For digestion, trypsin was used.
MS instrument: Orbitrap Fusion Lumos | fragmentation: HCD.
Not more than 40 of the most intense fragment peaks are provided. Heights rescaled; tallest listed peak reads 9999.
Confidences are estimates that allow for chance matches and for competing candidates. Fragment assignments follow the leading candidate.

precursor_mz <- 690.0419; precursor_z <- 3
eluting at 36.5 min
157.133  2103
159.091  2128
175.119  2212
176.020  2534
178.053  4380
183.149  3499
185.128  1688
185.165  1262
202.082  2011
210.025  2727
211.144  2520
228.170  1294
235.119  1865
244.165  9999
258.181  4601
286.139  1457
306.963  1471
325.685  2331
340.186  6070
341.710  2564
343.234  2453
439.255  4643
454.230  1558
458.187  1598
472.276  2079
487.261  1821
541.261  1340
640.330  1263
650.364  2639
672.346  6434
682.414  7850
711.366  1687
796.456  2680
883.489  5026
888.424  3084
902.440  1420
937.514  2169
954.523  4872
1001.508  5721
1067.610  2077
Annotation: internal-LA-CO (157.133); internal-LA (185.128); internal-SN (202.082); b2-NH3 (211.144); b2 (228.170); y2 (244.165); internal-DGL (286.139); internal-PIE (340.186); y6(2+) (341.710); y3 (343.234); internal-PIEV (439.255); internal-NPIE (454.230); y4 (472.276); y6 (682.414); y7 (796.456); y8 (883.489); b8 (888.424); b9-CH4SO (937.514); y9 (954.523); b9 (1001.508); y10 (1067.610)
Possible sequences: {"VKNQVM[Oxidation]DGLLASNPIEVPK": "99%"}
Modifications: oxidation on M6 | Elemental formula: C90H154N24O29S | Calculated mass: 2067.1034 Da | Cleavages seen: 10 of 18 | Neutral mass: 2067.104 Da